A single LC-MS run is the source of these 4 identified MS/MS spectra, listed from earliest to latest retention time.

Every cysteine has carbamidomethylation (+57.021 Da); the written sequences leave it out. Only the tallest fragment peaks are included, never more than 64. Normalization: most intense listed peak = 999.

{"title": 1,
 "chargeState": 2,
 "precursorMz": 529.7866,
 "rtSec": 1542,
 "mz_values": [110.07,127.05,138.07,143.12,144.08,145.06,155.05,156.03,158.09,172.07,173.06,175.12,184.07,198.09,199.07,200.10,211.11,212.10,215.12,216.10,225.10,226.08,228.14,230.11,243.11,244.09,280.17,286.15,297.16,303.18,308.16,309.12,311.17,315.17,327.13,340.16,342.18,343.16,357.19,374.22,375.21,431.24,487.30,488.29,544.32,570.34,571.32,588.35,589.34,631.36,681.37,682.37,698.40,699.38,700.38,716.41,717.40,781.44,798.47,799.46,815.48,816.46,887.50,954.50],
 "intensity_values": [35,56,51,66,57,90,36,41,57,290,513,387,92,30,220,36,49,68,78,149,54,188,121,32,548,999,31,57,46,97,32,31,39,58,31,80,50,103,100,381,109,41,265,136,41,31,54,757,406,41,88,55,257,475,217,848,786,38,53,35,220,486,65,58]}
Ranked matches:
  N(deam)GAVQTIAQR [90%]
  NGAVQ(deam)TIAQR [10%]
Modified residues: deamidation on N1
Matched intensity: 58%
Order not fixed by the main ion series: N1-G2
Peak identities for the first candidate: a2 at 145.06; b2-H2O at 155.05; b2-NH3 at 156.03; y1-NH3 at 158.09; b2 at 173.06; y1 at 175.12; internal AQ at 200.10; internal QT-H2O at 212.10; a3 at 216.10; b3-H2O at 226.08; internal VQ at 228.14; internal QT at 230.11; b3 at 244.09; y2-NH3 at 286.15; y2 at 303.18; a4 at 315.17; b4 at 343.16; y3-NH3 at 357.19; y3 at 374.22; y4 at 487.30; y5-H2O at 570.34; y5-NH3 at 571.32; y5 at 588.35; y6-H2O at 698.40; y6-NH3 at 699.38; y6 at 716.41; y7 at 815.48

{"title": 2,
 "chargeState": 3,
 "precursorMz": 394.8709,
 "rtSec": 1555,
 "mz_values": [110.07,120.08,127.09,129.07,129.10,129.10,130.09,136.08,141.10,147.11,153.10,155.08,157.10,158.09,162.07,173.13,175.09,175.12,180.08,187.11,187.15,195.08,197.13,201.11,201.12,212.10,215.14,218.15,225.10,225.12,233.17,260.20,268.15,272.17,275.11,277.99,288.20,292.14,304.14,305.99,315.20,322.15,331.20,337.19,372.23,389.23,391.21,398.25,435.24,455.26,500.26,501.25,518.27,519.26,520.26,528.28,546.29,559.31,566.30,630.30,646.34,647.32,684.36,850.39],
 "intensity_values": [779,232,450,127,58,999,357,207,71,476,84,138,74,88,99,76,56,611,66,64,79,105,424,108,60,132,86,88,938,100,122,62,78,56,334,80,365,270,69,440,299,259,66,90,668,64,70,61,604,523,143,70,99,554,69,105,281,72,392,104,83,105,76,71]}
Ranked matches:
  HSPLTQM(ox)GPAK [99%]
Modified residues: oxidation on M7
Matched intensity: 51%
Order not fixed by the main ion series: H1-S2
Peak identities: imm. H at 110.07; y1-H2O at 129.10; y1-NH3 at 130.09; y1 at 147.11; y2-NH3 at 201.12; y2 at 218.15; b2 at 225.10; b3-H2O at 304.14; y3 at 315.20; b3 at 322.15; y4 at 372.23; b4 at 435.24; y5-CH4SO at 455.26; b5-H2O at 518.27; y5 at 519.26; y6-NH3 at 630.30; b6-H2O at 646.34; y6 at 647.32; b8-H2O at 850.39

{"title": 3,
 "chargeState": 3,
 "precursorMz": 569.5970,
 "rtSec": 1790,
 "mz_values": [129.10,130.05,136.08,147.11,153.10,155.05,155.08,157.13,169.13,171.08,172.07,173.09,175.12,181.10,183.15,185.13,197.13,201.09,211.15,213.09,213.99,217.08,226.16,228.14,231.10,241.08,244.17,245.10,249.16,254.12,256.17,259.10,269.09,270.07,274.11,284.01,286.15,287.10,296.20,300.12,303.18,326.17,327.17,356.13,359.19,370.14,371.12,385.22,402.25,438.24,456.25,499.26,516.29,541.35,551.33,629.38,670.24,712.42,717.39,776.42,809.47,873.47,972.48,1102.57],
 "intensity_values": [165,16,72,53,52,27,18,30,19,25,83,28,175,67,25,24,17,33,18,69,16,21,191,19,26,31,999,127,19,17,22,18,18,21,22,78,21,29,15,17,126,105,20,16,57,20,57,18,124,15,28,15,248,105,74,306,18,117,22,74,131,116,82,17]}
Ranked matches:
  NGDTSTEEPM(ox)LNVQR [99%]
Modified residues: oxidation on M10
Matched intensity: 35%
Order not fixed by the main ion series: N1-G2, T4-E8
Peak identities: b2-NH3 at 155.05; b2 at 172.07; y1 at 175.12; b3-H2O at 269.09; b3-NH3 at 270.07; internal GDT at 274.11; y2-NH3 at 286.15; b3 at 287.10; y2 at 303.18; b4-H2O at 370.14; b4-NH3 at 371.12; y3-NH3 at 385.22; y3 at 402.25; y4-NH3 at 499.26; y4 at 516.29; y5 at 629.38; y6 at 776.42; y7-CH4SO at 809.47; y7 at 873.47

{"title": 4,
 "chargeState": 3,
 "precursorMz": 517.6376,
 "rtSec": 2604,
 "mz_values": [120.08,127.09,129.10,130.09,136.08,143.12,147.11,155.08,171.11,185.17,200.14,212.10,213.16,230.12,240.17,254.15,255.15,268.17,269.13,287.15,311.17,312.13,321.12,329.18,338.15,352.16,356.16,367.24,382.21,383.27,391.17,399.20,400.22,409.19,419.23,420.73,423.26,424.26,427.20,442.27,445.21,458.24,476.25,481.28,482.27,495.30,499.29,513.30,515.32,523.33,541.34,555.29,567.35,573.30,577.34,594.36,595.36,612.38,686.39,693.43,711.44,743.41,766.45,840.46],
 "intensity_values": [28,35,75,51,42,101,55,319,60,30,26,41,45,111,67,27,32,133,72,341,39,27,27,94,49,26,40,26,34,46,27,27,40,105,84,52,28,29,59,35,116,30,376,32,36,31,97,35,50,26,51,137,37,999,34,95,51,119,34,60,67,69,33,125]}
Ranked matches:
  AVTQVLVPGLPGGGSAK [99%]
Modified residues: none
Matched intensity: 81%
Order not fixed by the main ion series: A1-V2, T3-Q4, G13-A16
Peak identities: internal PG-CO at 127.09; y1-H2O at 129.10; y1-NH3 at 130.09; a2 at 143.12; y1 at 147.11; internal PG at 155.08; b2 at 171.11; internal VL-CO at 185.17; y2-H2O at 200.14; internal PGG at 212.10; internal VL at 213.16; y6-NH3++ at 230.12; b3-H2O at 254.15; internal PGL at 268.17; internal PGGG at 269.13; y7++ at 287.15; internal VTQ-H2O at 311.17; internal VTQ at 329.18; internal PGGGS at 356.16; internal LVPG at 367.24; b4-H2O at 382.21; b4 at 400.22; y5 at 419.23; y10++ at 420.73; internal PGGGSA at 427.20; internal TQVL at 442.27; y6-H2O at 458.24; y6 at 476.25; b5-H2O at 481.28; b5-NH3 at 482.27; b5 at 499.29; y7-H2O at 555.29; y7 at 573.30; b6-H2O at 594.36; b6 at 612.38; y8 at 686.39; b7-H2O at 693.43; b7 at 711.44; y9 at 743.41; y10 at 840.46

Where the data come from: Species of origin: Homo sapiens. The proteins underwent trypsin digestion. Fragmented using HCD.